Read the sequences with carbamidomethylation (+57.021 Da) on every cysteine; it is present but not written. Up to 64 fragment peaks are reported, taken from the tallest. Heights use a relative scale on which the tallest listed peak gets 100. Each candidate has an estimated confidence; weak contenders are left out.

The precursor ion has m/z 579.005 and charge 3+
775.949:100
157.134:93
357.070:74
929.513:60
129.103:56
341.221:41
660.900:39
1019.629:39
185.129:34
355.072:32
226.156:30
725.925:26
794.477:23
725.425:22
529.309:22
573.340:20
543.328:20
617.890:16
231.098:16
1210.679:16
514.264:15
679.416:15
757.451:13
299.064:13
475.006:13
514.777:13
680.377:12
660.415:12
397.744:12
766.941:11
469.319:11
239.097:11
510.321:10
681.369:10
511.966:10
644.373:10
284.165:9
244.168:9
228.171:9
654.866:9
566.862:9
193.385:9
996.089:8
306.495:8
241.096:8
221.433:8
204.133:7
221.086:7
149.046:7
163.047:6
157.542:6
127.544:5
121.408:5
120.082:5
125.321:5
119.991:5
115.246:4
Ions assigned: y2 = 244.17, y3 = 341.22, y4 = 469.32, y7 = 794.48, y7(2+) = 397.74, y9 = 1019.63, y9(2+) = 510.32, y10(2+) = 566.86, y12(2+) = 660.90, y13(2+) = 725.43, y14(2+) = 775.95, b2 = 185.13, y1-H2O = 129.10, y2-H2O = 226.16, y14-H2O(2+) = 766.94, a2 = 157.13, p-NH3(3+) = 573.34, internal TE = 231.10, internal PKPVQ(+0.98)K = 679.42, y13(2+) 13C = 725.93
Potential peptides: {"ALTESTLPKPVQ(+0.98)KPPK": "95%"}
Modifications: deamidation on Q12
Matched intensity: 55%
Order not shown by the fragments: A1-L2, S5-T6, P8-K9, P10-Q12, P15-K16

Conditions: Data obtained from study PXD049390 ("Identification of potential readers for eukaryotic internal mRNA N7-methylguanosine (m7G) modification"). The sample analysed here came from Homo sapiens. Conditions of this sample: strain: HepG2; material: cell lysate; extract: biotinylated RNA probe streptavidin pull-down; fraction: gel band 05. Cleavage enzyme: trypsin. Measured on Orbitrap Fusion Lumos.